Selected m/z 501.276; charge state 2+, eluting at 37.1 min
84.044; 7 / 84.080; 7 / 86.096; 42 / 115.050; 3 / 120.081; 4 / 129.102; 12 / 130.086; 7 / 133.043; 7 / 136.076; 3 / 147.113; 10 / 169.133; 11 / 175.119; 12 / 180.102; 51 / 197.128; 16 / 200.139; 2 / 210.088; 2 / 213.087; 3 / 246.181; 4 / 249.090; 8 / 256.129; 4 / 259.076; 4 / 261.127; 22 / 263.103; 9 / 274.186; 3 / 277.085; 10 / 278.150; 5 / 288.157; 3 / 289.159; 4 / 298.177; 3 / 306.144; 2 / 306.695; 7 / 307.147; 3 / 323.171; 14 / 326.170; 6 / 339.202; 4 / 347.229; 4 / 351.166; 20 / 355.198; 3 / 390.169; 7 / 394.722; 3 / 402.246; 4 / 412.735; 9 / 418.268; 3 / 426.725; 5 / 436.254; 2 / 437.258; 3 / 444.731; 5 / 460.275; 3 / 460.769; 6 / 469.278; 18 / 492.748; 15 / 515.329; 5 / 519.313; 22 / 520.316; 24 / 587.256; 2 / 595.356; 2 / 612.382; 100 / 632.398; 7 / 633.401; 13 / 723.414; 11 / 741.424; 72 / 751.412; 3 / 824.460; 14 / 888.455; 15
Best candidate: IM(ox)EPLQVR
How sure: 0.99
Modifications: oxidation on M2
Elemental formula: C43H76N12O13S
Bonds covered: 7 of 7
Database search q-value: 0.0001
Organism: Pisum sativum
Stretches of unproven order: none
Identified fragments:
- 612.382: y5
- 741.424: y6
- 86.096: immonium L/I
- 261.127: b2
- 469.278: prec-CH4SO^2
- 197.128: b2-CH4SO
- 888.455: y7
- 824.460: y7-CH4SO
- 175.119: y1
- 723.414: y6-H2O
- 277.085: int. M(ox)E
- 412.735: y7-CH4SO^2
- 249.090: int. M(ox)E-CO
- 390.169: b3
- 84.044: immonium E-H2O
- 306.695: y5^2
- 326.170: b3-CH4SO
- 515.329: y4
- 444.731: y7^2
- 402.246: y3
- 259.076: int. M(ox)E-H2O
- 339.202: int. PLQ
- 274.186: y2
- 595.356: y5-NH3

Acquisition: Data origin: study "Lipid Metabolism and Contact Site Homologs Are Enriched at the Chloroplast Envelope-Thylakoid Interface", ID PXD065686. Origin (species): Lathyrus oleraceus. The sample: material: chloroplast membrane fraction; extract: sucrose gradient membrane fraction, in-gel tryptic digest. The peptides result from digestion with trypsin. What were the spectra measured on? Orbitrap Eclipse.